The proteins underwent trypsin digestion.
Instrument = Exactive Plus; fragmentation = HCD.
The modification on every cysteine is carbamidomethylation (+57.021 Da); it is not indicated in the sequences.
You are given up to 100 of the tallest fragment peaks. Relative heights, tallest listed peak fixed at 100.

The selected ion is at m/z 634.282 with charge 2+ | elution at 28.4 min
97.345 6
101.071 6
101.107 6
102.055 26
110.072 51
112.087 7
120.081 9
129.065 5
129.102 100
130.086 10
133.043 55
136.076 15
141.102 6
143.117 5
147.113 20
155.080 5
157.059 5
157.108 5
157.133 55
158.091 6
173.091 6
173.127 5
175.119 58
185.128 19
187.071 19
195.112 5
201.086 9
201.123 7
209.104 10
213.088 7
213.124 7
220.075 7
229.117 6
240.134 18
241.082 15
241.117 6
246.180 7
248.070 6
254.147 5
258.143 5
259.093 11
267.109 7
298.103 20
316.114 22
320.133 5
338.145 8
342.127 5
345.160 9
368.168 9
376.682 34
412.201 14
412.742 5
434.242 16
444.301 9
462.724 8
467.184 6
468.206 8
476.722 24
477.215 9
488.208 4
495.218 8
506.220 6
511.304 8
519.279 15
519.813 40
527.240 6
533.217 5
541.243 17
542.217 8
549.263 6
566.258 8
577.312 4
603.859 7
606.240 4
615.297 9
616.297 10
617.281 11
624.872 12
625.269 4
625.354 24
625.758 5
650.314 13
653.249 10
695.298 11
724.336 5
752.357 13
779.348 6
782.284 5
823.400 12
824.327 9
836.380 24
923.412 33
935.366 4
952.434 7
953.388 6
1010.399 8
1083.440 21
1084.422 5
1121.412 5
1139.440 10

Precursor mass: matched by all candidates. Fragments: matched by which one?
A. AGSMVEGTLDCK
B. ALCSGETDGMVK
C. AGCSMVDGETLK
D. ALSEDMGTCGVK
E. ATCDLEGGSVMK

Candidate B. A count of matched b and y ions gives 2 for A, 12 for B, 3 for C, 7 for D and 2 for E.

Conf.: 0.90
Labelled peaks:
y1-H2O: 129.102
a2: 157.133
imm C(cam): 133.043
y9: 923.412
imm E: 102.055
y8: 836.380
y10: 1083.440
y1: 147.113
b2: 185.128
y4: 434.242
y6: 650.314
y1-NH3: 130.086
b3: 345.160
y10++: 542.217
y2: 246.180
y7: 779.348
imm K: 101.107
y5: 549.263
y10-H2O++: 533.217
precursor-H2O++: 625.269